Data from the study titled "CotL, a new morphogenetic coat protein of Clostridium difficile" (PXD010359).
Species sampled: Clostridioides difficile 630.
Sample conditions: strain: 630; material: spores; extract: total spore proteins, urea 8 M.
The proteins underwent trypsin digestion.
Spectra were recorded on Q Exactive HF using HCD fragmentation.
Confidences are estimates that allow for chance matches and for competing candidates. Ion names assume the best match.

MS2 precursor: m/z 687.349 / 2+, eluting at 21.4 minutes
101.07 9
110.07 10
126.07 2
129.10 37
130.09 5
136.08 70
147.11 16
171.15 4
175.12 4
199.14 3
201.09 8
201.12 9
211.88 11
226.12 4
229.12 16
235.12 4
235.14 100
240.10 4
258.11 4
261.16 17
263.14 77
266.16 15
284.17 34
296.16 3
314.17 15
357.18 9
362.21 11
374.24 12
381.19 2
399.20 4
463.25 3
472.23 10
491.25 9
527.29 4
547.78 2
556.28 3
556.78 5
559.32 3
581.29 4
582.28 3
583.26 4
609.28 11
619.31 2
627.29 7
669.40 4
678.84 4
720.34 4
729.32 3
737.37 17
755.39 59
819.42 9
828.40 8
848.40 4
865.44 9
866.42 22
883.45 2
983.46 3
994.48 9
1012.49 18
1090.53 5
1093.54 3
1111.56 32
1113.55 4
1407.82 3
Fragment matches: 235.14 is a_2, 263.14 is b_2, 136.08 is immonium Y, 755.39 is y_6, 129.10 is y_1-H2O, 284.17 is y_2, 1111.56 is y_9, 866.42 is y_7-NH3, 1012.49 is y_8, 737.37 is y_6-H2O, 147.11 is y_1, 229.12 is internal VE, 266.16 is y_2-H2O, 609.28 is internal PMKDH, 362.21 is b_3, 472.23 is internal PMKD, 110.07 is immonium H, 357.18 is internal VEQ, 994.48 is y_8-H2O, 201.12 is internal VE-CO, 491.25 is b_4, 101.07 is immonium Q, 865.44 is y_7-H2O, 130.09 is y_1-NH3, 1090.53 is b_9, 171.15 is internal VV-CO, 258.11 is internal EQ, 226.12 is internal QP, 527.29 is y_4, 240.10 is internal EQ-H2O, 399.20 is y_3, 678.84 is precursor-NH3++, 199.14 is internal VV, 1093.54 is y_9-H2O, 463.25 is a_4, 556.28 is y_9++, 883.45 is y_7, 619.31 is b_5, 381.19 is y_3-H2O, 547.78 is y_9-NH3++
Best candidate: YVVEQPMKDHK (99%)
Mods: none
Calculated mass: 1372.6809 Da
Bond coverage: 8 of 10
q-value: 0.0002
Protein match: Acetate kinase (ackA, Q18B36)
Measured neutral mass: 1372.683 Da
Order not fixed by the main ion series: Y1-V2, P6-M7